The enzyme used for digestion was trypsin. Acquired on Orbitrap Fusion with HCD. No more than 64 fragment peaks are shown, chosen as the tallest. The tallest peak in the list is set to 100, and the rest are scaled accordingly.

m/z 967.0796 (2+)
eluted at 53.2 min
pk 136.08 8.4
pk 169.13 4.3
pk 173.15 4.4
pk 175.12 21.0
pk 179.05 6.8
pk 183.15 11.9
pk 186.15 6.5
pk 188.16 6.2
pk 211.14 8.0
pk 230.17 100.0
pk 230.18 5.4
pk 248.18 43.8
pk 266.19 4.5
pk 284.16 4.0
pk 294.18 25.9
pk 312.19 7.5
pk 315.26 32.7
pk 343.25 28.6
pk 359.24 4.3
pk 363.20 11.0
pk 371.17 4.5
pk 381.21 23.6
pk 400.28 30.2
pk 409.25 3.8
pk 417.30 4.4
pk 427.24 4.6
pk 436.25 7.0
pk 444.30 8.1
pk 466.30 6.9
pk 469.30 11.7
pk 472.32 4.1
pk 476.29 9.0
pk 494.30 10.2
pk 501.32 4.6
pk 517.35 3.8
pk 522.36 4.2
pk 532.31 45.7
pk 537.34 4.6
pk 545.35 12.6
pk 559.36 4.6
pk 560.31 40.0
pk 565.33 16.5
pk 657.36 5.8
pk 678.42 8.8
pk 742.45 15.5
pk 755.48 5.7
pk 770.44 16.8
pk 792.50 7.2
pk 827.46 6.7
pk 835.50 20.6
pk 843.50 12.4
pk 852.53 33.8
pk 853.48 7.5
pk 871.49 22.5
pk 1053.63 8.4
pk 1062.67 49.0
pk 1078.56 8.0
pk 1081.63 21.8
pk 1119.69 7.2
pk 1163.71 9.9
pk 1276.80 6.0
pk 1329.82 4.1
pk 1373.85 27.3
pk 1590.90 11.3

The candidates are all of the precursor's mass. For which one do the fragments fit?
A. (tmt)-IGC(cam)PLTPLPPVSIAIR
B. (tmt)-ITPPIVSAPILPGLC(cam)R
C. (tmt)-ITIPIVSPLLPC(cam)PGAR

Candidate A, (tmt)-IGC(cam)PLTPLPPVSIAIR. Matching the b and y ions to the spectrum gives 18 for A, 4 for B and 4 for C.

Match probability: 99%
Identified fragments: 175.12 = y1+, 359.24 = y3+, 472.32 = y4+, 559.36 = y5+, 755.48 = y7+, 852.53 = y8+, 1062.67 = y10+, 1163.71 = y11+, 1276.80 = y12+, 1373.85 = y13+, 1590.90 = y15+, 343.25 = b1+, 400.28 = b2+, 560.31 = b3+, 657.36 = b4+, 770.44 = b5+, 871.49 = b6+, 1081.63 = b8+, 835.50 = y8-NH3+, 678.42 = y13-H2O++, 853.48 = b6-H2O+, 315.26 = a1+, 532.31 = a3+, 742.45 = a5+, 843.50 = a6+, 1053.63 = a8+, 183.15 = internal PL-CO, 211.14 = internal PL, 284.16 = internal PVS, 294.18 = internal PPV, 312.19 = internal PLT, 371.17 = internal C(cam)PL, 381.21 = internal PPVS, 409.25 = internal PLTP, 494.30 = internal PPVSI, 565.33 = internal PPVSIA, 230.17 = cleaved tag